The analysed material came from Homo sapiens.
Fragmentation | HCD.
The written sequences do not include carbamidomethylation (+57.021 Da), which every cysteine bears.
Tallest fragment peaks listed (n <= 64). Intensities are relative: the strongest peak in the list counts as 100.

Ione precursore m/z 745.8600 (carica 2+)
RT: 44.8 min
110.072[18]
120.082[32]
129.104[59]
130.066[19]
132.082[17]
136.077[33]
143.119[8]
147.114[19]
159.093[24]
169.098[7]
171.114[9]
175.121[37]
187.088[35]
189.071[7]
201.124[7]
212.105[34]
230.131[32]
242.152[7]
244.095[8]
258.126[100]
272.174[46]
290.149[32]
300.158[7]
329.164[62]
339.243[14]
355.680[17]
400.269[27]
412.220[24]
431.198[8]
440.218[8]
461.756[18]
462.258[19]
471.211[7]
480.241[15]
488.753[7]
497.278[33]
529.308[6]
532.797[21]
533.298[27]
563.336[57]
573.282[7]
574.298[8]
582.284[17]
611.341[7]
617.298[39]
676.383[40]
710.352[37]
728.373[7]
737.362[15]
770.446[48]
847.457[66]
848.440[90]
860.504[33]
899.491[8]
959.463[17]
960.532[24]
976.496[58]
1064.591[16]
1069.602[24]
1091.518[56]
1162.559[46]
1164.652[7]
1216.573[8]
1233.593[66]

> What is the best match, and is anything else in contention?
AWAADQGDFEKPR (very high)

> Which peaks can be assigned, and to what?
120.082: imm. F | 159.093: imm. W | 175.121: y1 | 230.131: a2 | 244.095: int DQ | 258.126: b2 | 272.174: y2 | 329.164: b3 | 400.269: y3 | 480.241: y8-NH3++ | 488.753: y8++ | 529.308: y4 | 617.298: y11++ | 676.383: y5 | 710.352: y12++ | 848.440: y7 | 959.463: y8-NH3 | 976.496: y8 | 1091.518: y9 | 1162.559: y10 | 1216.573: y11-NH3 | 1233.593: y11

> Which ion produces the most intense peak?
Identity of m/z 258.126: b2 - the first 2 residues (AW), charge 1+.

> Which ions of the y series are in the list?
y1, y2, y3, y4, y5, y7, y8, y9, y10, y11 and y12.